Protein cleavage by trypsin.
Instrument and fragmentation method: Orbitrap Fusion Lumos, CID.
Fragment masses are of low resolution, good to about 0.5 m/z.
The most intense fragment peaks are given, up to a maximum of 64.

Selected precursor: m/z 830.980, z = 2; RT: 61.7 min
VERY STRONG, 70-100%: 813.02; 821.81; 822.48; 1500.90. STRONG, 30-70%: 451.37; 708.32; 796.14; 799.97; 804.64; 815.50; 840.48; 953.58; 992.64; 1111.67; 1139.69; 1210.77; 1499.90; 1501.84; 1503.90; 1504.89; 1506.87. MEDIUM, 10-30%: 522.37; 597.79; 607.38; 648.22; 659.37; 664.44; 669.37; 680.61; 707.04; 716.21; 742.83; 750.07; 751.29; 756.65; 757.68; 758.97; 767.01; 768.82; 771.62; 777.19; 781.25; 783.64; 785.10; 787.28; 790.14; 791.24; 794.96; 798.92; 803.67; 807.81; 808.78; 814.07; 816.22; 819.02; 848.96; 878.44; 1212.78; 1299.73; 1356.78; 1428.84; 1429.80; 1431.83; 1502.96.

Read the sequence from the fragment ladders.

Precursor m/z 830.980 at 2+ works out to 1659.945 Da neutral mass.

Start at 19.018 (water plus a proton) and follow the y series from the C-terminus:
y1 451.37: +432.35 = K(+304.21)
y3 669.37: +218.00 = tentatively A + F, or A + M(+15.99), or C + D, or M + S, order unknown
y4 783.64: +114.27 = N
y5 840.48: +56.84 = G
y6 953.58: +113.10 = L/I
y8 1111.67: +158.09 = tentatively A + S, or G + T, order unknown
y9 1212.78: +101.11 = T
y10 1299.73: +86.95 = S
Last y ion to MH+: 361.22 = G with the terminal +304.21

b series, read from the N-terminus, starting from a proton (1.007):
b 607.38: +606.37 = an open gap
b 708.32: +100.94 = T
b 878.44: +170.12 = tentatively A + V, or G + L/I, order unknown
b 992.64: +114.20 = N
b 1139.69: +147.05 = F
b 1210.77: +71.08 = A
Whole peptide (MH+, less water) minus the last b ion: 432.17 = K(+304.21)

From b 607.38, y 1111.67 and the neutral mass: 57.09 = G

The matching sequence is (+304.21)-GSTGTLGNFAK(+304.21), which has a calculated mass of 1659.944 Da. The steps do not tell L from I, so the letters chosen there are not shown by the ladders.

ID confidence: confident
Fragment ions: 451.37 = y1 | 522.37 = y2 or a3 | 607.38 = b4 | 669.37 = y3 | 708.32 = b5 | 783.64 = y4 | 821.81 = p-H2O++ | 840.48 = y5 | 878.44 = b7 | 953.58 = y6 | 992.64 = b8 | 1111.67 = y8 | 1139.69 = b9 | 1210.77 = b10 | 1212.78 = y9 | 1299.73 = y10